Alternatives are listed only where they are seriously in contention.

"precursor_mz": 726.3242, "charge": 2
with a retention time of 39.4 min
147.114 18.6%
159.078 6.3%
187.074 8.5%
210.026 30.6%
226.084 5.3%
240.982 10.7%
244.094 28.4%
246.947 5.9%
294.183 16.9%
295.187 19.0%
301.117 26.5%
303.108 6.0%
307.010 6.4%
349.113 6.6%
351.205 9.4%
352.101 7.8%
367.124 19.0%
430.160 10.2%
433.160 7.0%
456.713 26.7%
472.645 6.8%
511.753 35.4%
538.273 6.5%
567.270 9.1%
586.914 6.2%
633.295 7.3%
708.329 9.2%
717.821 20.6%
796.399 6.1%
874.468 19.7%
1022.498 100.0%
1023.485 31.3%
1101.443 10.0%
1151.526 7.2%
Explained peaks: y1 +K = 147.114, y3 +FG = 351.205, y7 = 796.399, y9 +PE = 1022.498, y9++ = 511.753, y11++ +NE = 633.295, b2 +DA = 187.074, b3 +N = 301.117, b4 +E = 430.160, b10 = 1101.443, y10-H2O++ = 567.270, a2 = 159.078, parent-NH3++ = 717.821, internal NE-H2O = 226.084, internal NE = 244.094
Top hit: DANEPESSRDFGK (0.99)
PTMs: none | Molecular formula: C59H90N18O25 | Explained intensity: 55% | Measured neutral mass: 1450.634 Da

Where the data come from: The sample was digested using trypsin. Recorded on Q Exactive.